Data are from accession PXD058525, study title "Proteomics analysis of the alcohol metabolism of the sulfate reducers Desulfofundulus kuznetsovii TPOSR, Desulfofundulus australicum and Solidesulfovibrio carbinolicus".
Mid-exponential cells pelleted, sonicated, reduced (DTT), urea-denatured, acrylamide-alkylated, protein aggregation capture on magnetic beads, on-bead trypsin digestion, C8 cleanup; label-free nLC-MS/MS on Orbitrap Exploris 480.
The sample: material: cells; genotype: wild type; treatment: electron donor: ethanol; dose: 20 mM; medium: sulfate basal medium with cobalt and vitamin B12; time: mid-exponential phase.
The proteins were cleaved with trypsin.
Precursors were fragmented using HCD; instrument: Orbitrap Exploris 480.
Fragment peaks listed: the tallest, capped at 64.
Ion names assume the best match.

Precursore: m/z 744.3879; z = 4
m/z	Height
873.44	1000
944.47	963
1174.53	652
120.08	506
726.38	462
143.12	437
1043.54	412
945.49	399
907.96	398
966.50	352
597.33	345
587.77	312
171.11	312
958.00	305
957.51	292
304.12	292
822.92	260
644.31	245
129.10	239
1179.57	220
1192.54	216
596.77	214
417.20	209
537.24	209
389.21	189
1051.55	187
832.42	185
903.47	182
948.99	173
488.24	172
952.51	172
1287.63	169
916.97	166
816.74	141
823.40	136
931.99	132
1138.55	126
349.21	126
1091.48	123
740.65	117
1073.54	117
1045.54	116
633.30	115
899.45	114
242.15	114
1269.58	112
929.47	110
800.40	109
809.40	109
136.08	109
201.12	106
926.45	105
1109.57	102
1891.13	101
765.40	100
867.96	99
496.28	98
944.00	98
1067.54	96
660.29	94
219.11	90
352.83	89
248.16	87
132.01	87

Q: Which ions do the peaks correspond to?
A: y2+ +TK at 248.16; y3+ +T at 349.21; y4+ +F at 496.28; y5+ +T at 597.33; y6+ +E at 726.38; y7+ +F at 873.44; y8+ +A at 944.47; y9+ +V at 1043.54; b2+ +GL at 171.11; b3+ +A at 242.15; b6+ +EDF at 633.30; b8+ +KA at 832.42; b9+ +A at 903.47; b11+ +FE at 1179.57; b18++ at 916.97; b19++ +V at 966.50; b21++ +VA at 1051.55; y1-H2O+ at 129.10; y8-H2O+ at 926.45; b18-H2O++ at 907.96; b19-H2O++ at 957.51; b19-NH3++ at 958.00; a2+ at 143.12; AF internal at 219.11; imm. F at 120.08

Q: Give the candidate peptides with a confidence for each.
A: GLAEDFKAAFEKINGPGSVVAFETFTTK
Reliability: almost certain
Next best: none close

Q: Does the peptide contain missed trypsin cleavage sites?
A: Uncut after K7 and K12; total 2.